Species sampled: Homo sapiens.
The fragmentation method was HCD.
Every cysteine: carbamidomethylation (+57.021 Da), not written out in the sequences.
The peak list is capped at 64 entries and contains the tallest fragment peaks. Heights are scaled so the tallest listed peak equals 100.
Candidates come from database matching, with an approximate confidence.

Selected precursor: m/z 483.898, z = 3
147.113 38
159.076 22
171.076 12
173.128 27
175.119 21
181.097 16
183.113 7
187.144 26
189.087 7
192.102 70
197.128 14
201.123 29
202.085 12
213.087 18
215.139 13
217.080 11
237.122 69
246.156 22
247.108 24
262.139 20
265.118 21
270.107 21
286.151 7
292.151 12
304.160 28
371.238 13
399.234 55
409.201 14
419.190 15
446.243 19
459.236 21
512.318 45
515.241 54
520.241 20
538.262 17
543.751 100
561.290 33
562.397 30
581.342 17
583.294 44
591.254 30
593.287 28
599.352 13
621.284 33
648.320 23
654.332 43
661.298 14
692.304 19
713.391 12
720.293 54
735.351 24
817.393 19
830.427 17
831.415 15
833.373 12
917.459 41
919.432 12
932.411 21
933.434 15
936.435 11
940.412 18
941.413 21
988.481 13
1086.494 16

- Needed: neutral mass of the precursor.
  1448.672 Da, the result of (m/z minus 1.00728) times 3.

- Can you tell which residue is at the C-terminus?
  Arginine, i.e. R.

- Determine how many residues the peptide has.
  13 amino acid residues.

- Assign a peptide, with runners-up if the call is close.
  YTVGPDYAHAEAR
Chance of being right: 99%

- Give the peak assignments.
  y1 = 175.119, a2 = 237.122, y2 = 246.156, b2-H2O = 247.108, b2 = 265.118, int. GPD = 270.107, y5++ = 292.151, y7++ = 409.201, y9++ = 515.241, y10++ = 543.751, y5 = 583.294, y11++ = 593.287, y6 = 654.332, y7 = 817.393, y10 = 1086.494

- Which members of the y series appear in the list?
  y1, y2, y5, y6, y7, y9, y10 and y11.

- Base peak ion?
  m/z 543.751 is due to y10++, that is, the last 10 residues (GPDYAHAEAR), charge 2+.

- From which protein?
  Inositol hexakisphosphate and diphosphoinositol-pentakisphosphate kinase 1 (PPIP5K1, Q6PFW1), residues 261 to 273; it is shared, with other genes numbering 1.

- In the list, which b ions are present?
  b2.